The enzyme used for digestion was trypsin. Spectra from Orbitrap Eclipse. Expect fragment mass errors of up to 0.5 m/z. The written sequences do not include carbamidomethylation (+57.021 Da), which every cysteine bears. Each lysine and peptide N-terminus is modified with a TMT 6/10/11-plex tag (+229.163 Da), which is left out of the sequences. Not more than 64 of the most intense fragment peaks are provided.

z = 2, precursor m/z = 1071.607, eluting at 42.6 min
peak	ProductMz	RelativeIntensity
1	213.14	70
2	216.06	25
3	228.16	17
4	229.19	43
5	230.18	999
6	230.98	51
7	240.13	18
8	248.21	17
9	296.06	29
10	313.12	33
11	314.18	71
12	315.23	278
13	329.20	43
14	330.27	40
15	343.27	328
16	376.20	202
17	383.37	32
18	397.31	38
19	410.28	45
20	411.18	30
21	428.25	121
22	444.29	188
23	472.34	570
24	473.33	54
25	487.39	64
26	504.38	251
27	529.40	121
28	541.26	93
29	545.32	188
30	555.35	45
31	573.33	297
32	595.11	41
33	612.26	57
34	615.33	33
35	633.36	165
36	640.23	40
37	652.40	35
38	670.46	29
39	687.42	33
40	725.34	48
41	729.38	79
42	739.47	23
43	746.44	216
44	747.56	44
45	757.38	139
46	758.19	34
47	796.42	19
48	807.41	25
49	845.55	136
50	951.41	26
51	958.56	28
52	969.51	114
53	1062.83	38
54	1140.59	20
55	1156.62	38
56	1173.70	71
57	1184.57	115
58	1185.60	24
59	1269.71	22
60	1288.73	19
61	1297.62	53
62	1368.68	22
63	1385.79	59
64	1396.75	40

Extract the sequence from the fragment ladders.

A precursor at m/z 1071.607 with charge 2+ means a neutral mass of 2141.199 Da.

y ladder as read from the C-terminus, with water plus a proton (19.018) as the base:
y1 376.20: +357.18 = K(+229.16)
y2 504.38: +128.18 = Q
y3 633.36: +128.98 = E
y4 746.44: +113.08 = L/I
y5 845.55: +99.11 = V
y6 958.56: +113.01 = L/I
y8 1173.70: +215.14 = tentatively N + T, or Q + S, order unknown
y9 1288.73: +115.03 = D
y10 1385.79: +97.06 = P
Intact peptide (MH+) less the final y ion: 756.42 = a gap (residues unknown)

b ladder, read from the N-terminal end, beginning with a proton (1.007):
b1 343.27: +342.26 = L/I with the terminal +229.16
b2 472.34: +129.07 = E
b3 573.33: +100.99 = T
b4 670.46: +97.13 = P
b5 757.38: +86.92 = S
b7 969.51: +212.13 = tentatively D + P, or L/I + V, order unknown
b9 1184.57: +215.06 = tentatively N + T, or Q + S, order unknown
b10 1297.62: +113.05 = L/I
b11 1396.75: +99.13 = V

What the steps support is LETPSPD<215.06>LVLEQK; they leave the rest open. Any L could be I.

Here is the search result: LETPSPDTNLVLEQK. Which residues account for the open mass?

215.06 Da is TN, whose residues add up to 215.091.
Its calculated mass is 2141.199 Da, and the precursor gives 2141.199.

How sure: 0.99
Peak identities: 315.23 -> a1; 343.27 -> b1; 376.20 -> y1; 444.29 -> a2; 472.34 -> b2; 473.33 -> b2 isotope; 487.39 -> y2-NH3; 504.38 -> y2; 545.32 -> a3; 555.35 -> b3-H2O; 573.33 -> b3; 615.33 -> y3-H2O; 633.36 -> y3; 652.40 -> b4-H2O; 670.46 -> b4; 739.47 -> b5-H2O; 746.44 -> y4; 747.56 -> y4 isotope; 757.38 -> b5; 758.19 -> b5 isotope; 845.55 -> y5; 951.41 -> b7-H2O; 958.56 -> y6; 969.51 -> b7; 1173.70 -> y8; 1184.57 -> b9; 1185.60 -> b9 isotope; 1269.71 -> a10; 1288.73 -> y9; 1297.62 -> b10; 1385.79 -> y10; 1396.75 -> b11